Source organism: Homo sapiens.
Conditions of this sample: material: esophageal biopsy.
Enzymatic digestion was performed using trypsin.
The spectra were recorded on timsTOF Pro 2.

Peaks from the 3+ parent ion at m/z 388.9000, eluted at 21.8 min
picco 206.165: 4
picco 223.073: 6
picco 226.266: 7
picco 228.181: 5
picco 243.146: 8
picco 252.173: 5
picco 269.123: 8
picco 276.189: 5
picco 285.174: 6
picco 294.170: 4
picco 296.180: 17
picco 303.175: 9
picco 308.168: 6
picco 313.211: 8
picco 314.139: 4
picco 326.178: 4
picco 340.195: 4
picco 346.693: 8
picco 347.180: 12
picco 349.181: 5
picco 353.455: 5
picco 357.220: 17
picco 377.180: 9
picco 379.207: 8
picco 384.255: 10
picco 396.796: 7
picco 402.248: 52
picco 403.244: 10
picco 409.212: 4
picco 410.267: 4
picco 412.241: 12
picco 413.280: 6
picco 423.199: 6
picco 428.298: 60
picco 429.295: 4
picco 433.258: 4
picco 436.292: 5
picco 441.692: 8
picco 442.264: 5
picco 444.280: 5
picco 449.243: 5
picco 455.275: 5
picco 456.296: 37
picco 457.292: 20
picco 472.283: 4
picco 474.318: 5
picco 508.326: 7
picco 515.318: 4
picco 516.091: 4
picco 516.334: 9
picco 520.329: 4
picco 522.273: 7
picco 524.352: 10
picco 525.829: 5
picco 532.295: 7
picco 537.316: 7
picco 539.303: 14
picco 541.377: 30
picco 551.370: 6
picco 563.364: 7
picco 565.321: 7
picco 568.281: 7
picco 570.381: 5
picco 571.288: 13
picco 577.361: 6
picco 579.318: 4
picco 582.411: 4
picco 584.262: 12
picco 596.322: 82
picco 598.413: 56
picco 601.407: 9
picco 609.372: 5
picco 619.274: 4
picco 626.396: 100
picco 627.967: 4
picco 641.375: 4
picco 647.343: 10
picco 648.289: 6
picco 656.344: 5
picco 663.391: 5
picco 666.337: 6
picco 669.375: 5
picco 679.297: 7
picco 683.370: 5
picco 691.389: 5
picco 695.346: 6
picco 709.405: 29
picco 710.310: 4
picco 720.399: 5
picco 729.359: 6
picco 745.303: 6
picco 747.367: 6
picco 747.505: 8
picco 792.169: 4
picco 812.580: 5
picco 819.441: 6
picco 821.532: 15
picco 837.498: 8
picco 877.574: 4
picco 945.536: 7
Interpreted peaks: {"y2+ +QR": 303.175, "y3+ +V": 402.248, "y4+ +H": 539.303, "y5+ +G": 596.322, "y6+ +L": 709.405, "y8++ +TV": 455.275, "b3+ +RVT": 357.220, "b4+ +V": 456.296, "b6+ +LG": 626.396, "y4-NH3+": 522.273, "y6-NH3++": 346.693, "b3-NH3+": 340.195, "b5-H2O+": 551.370, "b5-H2O++": 276.189, "b6-NH3+": 609.372, "a2+": 228.181, "a4+": 428.298, "LGH internal": 308.168}
Putative peptide: RVTVLGHVQR
Chance of being right: 0.99
Modified residues: none; Monoisotopic mass: 1163.6887 Da; Mass error: -9.0 ppm; Matched intensity: 42%; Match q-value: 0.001; Neutral mass: 1163.678 Da; Order taken from the database: R1-V2, Q9-R10